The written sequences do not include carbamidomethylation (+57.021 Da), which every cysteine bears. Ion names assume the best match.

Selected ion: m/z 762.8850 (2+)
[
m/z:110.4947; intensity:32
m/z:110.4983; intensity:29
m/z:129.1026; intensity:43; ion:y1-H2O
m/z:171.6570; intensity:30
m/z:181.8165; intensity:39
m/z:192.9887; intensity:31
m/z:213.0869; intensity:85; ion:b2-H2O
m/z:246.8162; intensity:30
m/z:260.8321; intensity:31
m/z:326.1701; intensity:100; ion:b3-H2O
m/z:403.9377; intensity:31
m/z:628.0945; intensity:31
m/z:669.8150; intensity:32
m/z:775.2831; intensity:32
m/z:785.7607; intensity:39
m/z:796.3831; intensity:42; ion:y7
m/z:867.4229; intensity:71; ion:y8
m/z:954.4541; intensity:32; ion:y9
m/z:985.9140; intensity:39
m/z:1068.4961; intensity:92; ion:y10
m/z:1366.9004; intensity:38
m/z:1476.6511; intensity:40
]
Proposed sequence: ETLLNSATTSLCSK
Match confidence: highly likely, 90%
Competing matches: none found
Theoretical neutral mass: 1523.7501 Da | Precursor mass error: +3.5 ppm | Protein: T-complex protein 1 subunit delta (CCT4, A0A671TEU4) | Location: 163-176 | Organism: Sparus aurata | Observed mass: 1523.755 Da

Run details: organism=Sparus aurata. Proteins were cut into peptides with trypsin. MS instrument: Q Exactive.